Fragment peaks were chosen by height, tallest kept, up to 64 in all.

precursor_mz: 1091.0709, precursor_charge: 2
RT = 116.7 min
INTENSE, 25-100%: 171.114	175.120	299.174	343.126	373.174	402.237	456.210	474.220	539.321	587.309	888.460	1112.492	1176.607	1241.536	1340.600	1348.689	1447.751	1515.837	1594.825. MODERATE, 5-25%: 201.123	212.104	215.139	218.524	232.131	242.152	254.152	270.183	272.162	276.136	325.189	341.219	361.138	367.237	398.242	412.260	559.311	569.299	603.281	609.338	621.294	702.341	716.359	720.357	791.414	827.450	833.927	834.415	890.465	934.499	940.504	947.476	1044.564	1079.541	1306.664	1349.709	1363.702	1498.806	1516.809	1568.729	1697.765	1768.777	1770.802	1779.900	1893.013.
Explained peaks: {"232.131": "y2", "402.237": "y4", "827.450": "y9", "1079.541": "y11", "1176.607": "y12", "1348.689": "y14", "1447.751": "y15", "1594.825": "y16", "201.123": "b2", "373.174": "b4", "474.220": "b5", "587.309": "b6", "934.499": "b9", "1779.900": "b18", "890.465": "b18^2", "1893.013": "b19", "456.210": "b5-H2O", "569.299": "b6-H2O", "716.359": "b7-H2O", "559.311": "a6", "254.152": "internal-VTA-H2O", "270.183": "internal-IGV", "272.162": "internal-VTA", "341.219": "internal-GGII", "361.138": "internal-SGDT", "539.321": "internal-PTGGII"}
Likeliest peptide: ISGDTIFVTAPHDPTGGIIGVN (0.99)
PTMs: none | Chemical formula: C97H153N25O32 | Intensity explained: 46% | From protein: Clathrin heavy chain (NEMVEDRAFT_v1g163153, A7RVC0) | Protein's organism: Nematostella vectensis | Precursor neutral mass: 2180.127 Da | Termini: one end was not made by the enzyme | Residues the ladder does not order: I1-S2, G3-D4, H12-D13, P14-I18, V21-N22

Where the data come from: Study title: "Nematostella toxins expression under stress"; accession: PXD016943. Taxon: Nematostella vectensis. Experimental condition: material: whole polyps (3 females pooled); strain: North Carolina population; treatment: control (20 °C, normal conditions). Proteins were proteolysed with trypsin. The fragmentation method was HCD, and the measurements were made on Q Exactive.